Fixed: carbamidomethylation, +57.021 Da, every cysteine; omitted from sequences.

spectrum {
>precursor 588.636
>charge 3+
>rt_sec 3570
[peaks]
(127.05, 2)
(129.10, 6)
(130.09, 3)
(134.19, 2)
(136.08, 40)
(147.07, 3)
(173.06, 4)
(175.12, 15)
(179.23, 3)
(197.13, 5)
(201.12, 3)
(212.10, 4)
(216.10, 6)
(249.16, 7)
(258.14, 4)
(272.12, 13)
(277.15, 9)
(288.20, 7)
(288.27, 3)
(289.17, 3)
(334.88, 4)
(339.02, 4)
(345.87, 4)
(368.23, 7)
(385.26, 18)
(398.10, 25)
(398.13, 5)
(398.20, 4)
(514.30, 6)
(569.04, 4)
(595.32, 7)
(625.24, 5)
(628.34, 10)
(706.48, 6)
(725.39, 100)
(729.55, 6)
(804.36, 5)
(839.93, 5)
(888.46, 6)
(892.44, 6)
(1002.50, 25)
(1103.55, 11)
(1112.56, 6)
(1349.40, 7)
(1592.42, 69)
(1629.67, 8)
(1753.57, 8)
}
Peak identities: 136.08 imm Y, 173.06 b2, 175.12 y1, 212.10 int PN, 216.10 int TN, 249.16 int LY-CO, 272.12 b3, 277.15 int LY, 288.20 y2, 368.23 y3-NH3, 385.26 y3, 514.30 y4, 628.34 y5, 725.39 y6, 888.46 y7, 1002.50 y8, 1103.55 y9
Peptide: GDVLYLTNYPNEPIR
Assignment confidence: 99%
Other contenders: n/a
Molecular formula: C80H122N20O25
Share of listed intensity explained: 56%
Protein match: Signal peptidase complex catalytic subunit SEC11 (G4VN62)
Position in protein: 66-80
Taxon: Schistosoma mansoni
Measured neutral mass: 1762.886 Da

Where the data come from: The sample was obtained from Schistosoma mansoni. Recorded for this sample: material: esophageal fragment of adult worm; time: adult, 45 days after mouse infection. Cleavage enzyme: trypsin. Tandem mass spectra were obtained on Q Exactive HF.